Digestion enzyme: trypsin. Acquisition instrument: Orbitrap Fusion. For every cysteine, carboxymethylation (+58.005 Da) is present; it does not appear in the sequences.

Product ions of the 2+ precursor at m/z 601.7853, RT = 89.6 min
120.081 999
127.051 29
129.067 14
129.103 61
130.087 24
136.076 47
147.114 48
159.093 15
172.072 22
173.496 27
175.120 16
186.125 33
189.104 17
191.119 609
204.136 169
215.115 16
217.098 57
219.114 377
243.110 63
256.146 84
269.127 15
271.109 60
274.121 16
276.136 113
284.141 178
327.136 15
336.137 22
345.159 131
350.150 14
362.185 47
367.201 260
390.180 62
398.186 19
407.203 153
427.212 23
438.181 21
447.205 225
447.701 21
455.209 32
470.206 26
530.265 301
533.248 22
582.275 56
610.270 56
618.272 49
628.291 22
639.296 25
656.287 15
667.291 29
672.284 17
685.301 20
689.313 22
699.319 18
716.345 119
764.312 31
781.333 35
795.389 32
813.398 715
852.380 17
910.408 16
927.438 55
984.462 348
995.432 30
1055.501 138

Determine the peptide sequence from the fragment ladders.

With m/z 601.7853 and charge 2+, the precursor has a neutral mass of 1201.556 Da.

In the y series, reading runs from the C-terminus and begins at water plus a proton (19.018):
y1 147.114: +128.096 = K
y2 204.136: +57.022 = G
y3 367.201: +163.065 = Y
y4 530.265: +163.064 = Y
y5 716.345: +186.080 = W
y6 813.398: +97.053 = P
y7 927.438: +114.040 = N
y8 984.462: +57.024 = G
y9 1055.501: +71.039 = A
Remaining mass between the last y ion and MH+: 147.06 = F

The b series is read from the N-terminus and starts from a proton (1.007):
b2 219.114: +218.107 = a mass that would fit A + F
b3 276.136: +57.022 = G
b4 390.180: +114.044 = N

The peptide matched here is FAGNPWYYGK; its mass is calculated as 1201.556 Da.

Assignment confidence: almost certain, 99%
Matched peaks:
y1 147.114
y2 204.136
y3 367.201
y4 530.265
y5 716.345
y6 813.398
y6^2 407.203
y7 927.438
y8 984.462
y9 1055.501
b2 219.114
b3 276.136
b4 390.180
y1-H2O 129.103
y1-NH3 130.087
y2-H2O 186.125
y5-NH3 699.319
y7-NH3 910.408
b5-NH3 470.206
b6-NH3 656.287
a2 191.119
a4 362.185
AG internal 129.067
GN internal 172.072
AGN internal 243.110
PW-CO internal 256.146
GNP internal 269.127
PW internal 284.141
YY internal 327.136
WY internal 350.150
NPW internal 398.186
PWY internal 447.205
GNPW internal 455.209
PWYY internal 610.270
PWYYG internal 667.291
F immonium 120.081
Y immonium 136.076
W immonium 159.093